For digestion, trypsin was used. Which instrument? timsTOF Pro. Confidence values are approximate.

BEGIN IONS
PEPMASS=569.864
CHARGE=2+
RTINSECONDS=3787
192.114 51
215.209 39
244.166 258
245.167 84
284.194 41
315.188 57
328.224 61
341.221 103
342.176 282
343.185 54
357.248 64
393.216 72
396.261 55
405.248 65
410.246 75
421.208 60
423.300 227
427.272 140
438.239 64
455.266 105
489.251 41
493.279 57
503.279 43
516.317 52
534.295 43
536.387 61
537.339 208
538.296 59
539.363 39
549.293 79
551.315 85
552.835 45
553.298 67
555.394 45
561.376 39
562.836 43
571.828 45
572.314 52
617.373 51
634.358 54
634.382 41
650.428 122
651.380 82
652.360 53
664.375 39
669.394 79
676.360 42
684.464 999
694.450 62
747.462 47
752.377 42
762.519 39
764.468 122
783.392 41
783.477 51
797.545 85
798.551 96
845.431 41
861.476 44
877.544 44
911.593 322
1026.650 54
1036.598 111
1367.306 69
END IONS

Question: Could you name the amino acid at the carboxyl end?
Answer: K, that is, lysine.

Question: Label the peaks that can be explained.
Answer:
mz,ion
244.166,y2
357.248,y3
684.464,y6
797.545,y7
911.593,y8
342.176,b3
455.266,b4
438.239,b4-NH3
551.315,b5-NH3
764.468,b7-H2O
877.544,b8-H2O
328.224,internal LLT

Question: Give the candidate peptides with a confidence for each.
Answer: LNNILLTIPK - 0.98

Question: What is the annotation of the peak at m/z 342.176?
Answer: m/z 342.176 is due to b3, that is, the first 3 residues (LNN), charge 1+.

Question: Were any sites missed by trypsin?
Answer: It has none.

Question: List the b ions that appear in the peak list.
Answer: b3 and b4.